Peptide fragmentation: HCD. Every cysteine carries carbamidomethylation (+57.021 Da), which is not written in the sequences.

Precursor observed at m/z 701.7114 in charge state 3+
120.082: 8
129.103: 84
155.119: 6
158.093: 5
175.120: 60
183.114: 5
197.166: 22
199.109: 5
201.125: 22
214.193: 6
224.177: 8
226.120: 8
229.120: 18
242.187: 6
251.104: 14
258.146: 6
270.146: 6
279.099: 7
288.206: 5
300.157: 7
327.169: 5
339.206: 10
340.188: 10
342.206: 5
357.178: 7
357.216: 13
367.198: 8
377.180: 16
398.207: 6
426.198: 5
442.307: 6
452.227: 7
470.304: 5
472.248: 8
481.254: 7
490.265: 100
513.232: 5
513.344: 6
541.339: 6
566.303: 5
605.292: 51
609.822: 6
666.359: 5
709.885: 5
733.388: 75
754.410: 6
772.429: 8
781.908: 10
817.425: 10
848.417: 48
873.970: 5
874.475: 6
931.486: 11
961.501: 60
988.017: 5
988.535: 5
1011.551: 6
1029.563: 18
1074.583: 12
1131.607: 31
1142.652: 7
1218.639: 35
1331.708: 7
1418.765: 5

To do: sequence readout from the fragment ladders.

The neutral mass of the precursor (m/z 701.7114, 3+) is 2102.112 Da.

y ions in order from the C-terminus, measured from water plus a proton (19.018):
y1 175.120: +156.102 = R
y3 377.180: +202.060 = a gap that could be A + M, or D + S
y4 490.265: +113.085 = L/I
y5 605.292: +115.027 = D
y6 733.388: +128.096 = K
y7 848.417: +115.029 = D
y8 961.501: +113.084 = L/I
y9 1074.583: +113.082 = L/I
y10 1131.607: +57.024 = G
y11 1218.639: +87.032 = S
y13 1418.765: +200.126 = a gap that could be L/I + S, or T + V
The whole peptide (MH+) lies 684.35 above the last y ion, matching a gap (residues unknown)

b ladder, read from the N-terminal end, beginning with a proton (1.007):
b2 242.187: +241.180 = a gap that could be K + L/I
b3 357.216: +115.029 = D
b4 470.304: +113.088 = L/I
b5 541.339: +71.035 = A
b(n) 772.429: +231.090 = a gap (residues unknown)
b(n) 1029.563: +257.134 = a gap that could be A + W, or E + K, or R + T
b(n) 1142.652: +113.089 = L/I

The complement of y 1418.765 lies 144.02 from b 541.339: a gap (residues unknown)
The complement of y 1418.765 lies 87.07 from b 772.429: S
The complement of y 1218.639 lies 113.06 from b 772.429: L/I

From these steps alone: [241.180 Da]DLA[144.02 Da]SLSGLLDKDL[202.060 Da]R. I and L are not distinguished.

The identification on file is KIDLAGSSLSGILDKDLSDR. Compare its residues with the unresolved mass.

241.180 Da is KI, whose residues add up to 241.179.
144.02 Da is GS, whose residues add up to 144.053.
202.060 Da is SD, whose residues add up to 202.059.
The whole peptide comes to 2102.122 Da, against 2102.112 measured.

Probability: 90%
Ions assigned: 158.093 y1-NH3, 175.120 y1, 183.114 internal SL-H2O, 201.125 internal SL, 214.193 a2, 224.177 b2-H2O, 229.120 internal ID, 242.187 b2, 258.146 internal LSG, 300.157 internal DLA, 339.206 b3-H2O, 340.188 b3-NH3, 342.206 internal IDL, 357.178 internal DLAG, 357.216 b3, 367.198 y6^2, 377.180 y3, 442.307 a4, 470.304 b4, 481.254 y8^2, 490.265 y4, 513.344 a5, 541.339 b5, 566.303 y10^2, 605.292 y5, 609.822 y11^2, 709.885 y13^2, 733.388 y6, 754.410 b8-H2O, 772.429 b8, 781.908 y15^2, 817.425 y16^2, 848.417 y7, 873.970 y17^2, 874.475 y17^2+i, 931.486 y18^2, 961.501 y8, 988.017 y19^2, 1011.551 b11-H2O, 1029.563 b11, 1074.583 y9, 1131.607 y10, 1142.652 b12, 1218.639 y11, 1418.765 y13